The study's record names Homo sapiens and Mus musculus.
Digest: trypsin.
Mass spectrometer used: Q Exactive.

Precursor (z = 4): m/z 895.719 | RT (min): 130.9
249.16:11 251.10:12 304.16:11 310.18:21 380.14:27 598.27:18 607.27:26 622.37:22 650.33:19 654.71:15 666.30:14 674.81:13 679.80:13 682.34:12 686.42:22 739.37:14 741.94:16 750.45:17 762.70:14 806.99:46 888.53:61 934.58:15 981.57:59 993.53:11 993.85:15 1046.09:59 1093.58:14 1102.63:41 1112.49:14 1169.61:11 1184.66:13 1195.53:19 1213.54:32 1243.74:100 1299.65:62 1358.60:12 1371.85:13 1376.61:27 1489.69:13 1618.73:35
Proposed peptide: SSQSIVHSN(+0.98)GNTYLEWYLQKPGQSPKLLIYK
Match probability: 0.70
Lower-ranked matches: SSQSIVHSNGN(+0.98)TYLEWYLQKPGQSPKLLIYK (prob. 0.15)
The site of the modification is ambiguous.
Precursor neutral mass: 3578.847 Da
Peak assignments for the leading candidate: 1243.74: y11, 888.53: y15^2+, 981.57: y16^2+, 1046.09: y17^2+, 806.99: y14^2+, 1102.63: y18^2+, 1618.73: b15, 1213.54: b12, 1376.61: b13, 607.27: b12^2+, 622.37: y11^2+, 686.42: y12^2+, 310.18: y2, 1195.53: b12-H2O, 598.27: b12-H2O^2+, 750.45: y13^2+, 741.94: y13-NH3^2+, 654.71: y16^3+, 1112.49: b11, 739.37: b7, 679.80: b13-H2O^2+, 1371.85: y12, 1489.69: b14, 1358.60: b13-H2O, 993.53: y25^3+